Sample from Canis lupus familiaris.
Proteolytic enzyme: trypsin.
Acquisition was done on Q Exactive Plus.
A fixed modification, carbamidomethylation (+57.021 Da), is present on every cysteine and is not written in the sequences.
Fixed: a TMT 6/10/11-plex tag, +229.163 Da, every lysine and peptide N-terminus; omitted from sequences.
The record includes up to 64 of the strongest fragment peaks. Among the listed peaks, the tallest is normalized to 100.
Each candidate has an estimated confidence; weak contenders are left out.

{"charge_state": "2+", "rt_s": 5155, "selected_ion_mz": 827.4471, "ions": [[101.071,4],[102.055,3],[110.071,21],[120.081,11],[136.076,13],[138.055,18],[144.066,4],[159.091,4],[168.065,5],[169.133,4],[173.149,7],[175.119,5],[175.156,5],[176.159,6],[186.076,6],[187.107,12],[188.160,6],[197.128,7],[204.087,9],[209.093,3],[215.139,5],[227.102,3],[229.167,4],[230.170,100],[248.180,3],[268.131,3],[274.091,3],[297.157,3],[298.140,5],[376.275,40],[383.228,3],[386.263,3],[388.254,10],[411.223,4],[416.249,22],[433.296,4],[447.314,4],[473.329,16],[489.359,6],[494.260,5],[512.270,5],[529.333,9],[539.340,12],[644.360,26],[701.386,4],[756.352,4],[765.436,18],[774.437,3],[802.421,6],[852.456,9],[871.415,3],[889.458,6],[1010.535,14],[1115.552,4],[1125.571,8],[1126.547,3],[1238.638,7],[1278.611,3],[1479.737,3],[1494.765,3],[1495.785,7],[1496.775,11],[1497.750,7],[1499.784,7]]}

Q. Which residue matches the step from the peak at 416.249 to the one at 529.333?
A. Gap 113.084: leucine or isoleucine (L/I), residue mass 113.084.

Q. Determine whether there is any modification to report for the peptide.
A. No.

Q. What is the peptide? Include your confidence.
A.
- WLDGTSPEYK (confidence 0.99)

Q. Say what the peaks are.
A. 376.275 -> y1, 539.340 -> y2, 765.436 -> y4, 852.456 -> y5, 1010.535 -> y7, 1125.571 -> y8, 1238.638 -> y9, 416.249 -> b1, 529.333 -> b2, 644.360 -> b3, 701.386 -> b4, 802.421 -> b5, 889.458 -> b6, 1115.552 -> b8, 1278.611 -> b9, 388.254 -> a1, 774.437 -> a5, 102.055 -> imm E, 136.076 -> imm Y, 159.091 -> imm W, 230.170 -> tag ion

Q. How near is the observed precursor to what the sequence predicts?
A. The m/z should be 827.4481 in theory, so the error is -1.2 ppm.